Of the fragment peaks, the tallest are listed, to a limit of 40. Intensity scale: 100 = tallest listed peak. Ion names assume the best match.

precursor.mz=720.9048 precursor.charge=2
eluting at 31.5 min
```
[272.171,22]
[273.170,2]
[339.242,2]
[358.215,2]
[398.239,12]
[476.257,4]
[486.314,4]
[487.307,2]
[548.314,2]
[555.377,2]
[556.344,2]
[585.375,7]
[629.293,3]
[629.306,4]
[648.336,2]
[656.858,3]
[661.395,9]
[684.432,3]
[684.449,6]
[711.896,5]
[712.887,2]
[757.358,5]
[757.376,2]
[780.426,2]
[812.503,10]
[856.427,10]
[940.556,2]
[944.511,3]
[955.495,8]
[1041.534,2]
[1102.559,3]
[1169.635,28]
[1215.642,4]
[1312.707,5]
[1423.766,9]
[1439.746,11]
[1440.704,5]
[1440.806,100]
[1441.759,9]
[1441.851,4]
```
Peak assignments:
m/z 272.17: y2
m/z 339.24: b3
m/z 358.22: int. PLF
m/z 398.24: b7-NH3++
m/z 486.31: b4
m/z 585.38: b5
m/z 629.31: y6
m/z 648.34: y12-NH3++
m/z 656.86: y12++
m/z 684.45: b6
m/z 711.90: precursor-H2O++
m/z 757.36: y7
m/z 812.50: b7
m/z 856.43: y8
m/z 940.56: b9
m/z 955.50: y9
m/z 1102.56: y10
m/z 1169.64: b11
m/z 1215.64: y11
m/z 1312.71: y12
Proposed sequence: KPLFVVQGANDPR [0.99]
PTMs: none | Elemental formula: C65H105N19O18 | Calculated mass: 1439.7885 Da | Mass error: +4.5 ppm | Matched intensity: 45% | Bond coverage: 9 of 12 | Measured neutral mass: 1439.795 Da | Stretches of unproven order: G8-A9, N10-D11, P12-R13

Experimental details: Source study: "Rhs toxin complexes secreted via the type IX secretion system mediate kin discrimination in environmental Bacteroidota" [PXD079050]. The sample analysed here came from Chryseobacterium nematophagum. Experimental condition: material: culture supernatant (secreted proteins); time: overnight culture; extract: TCA precipitation. The digest was prepared with trypsin. What were the spectra measured on? timsTOF HT.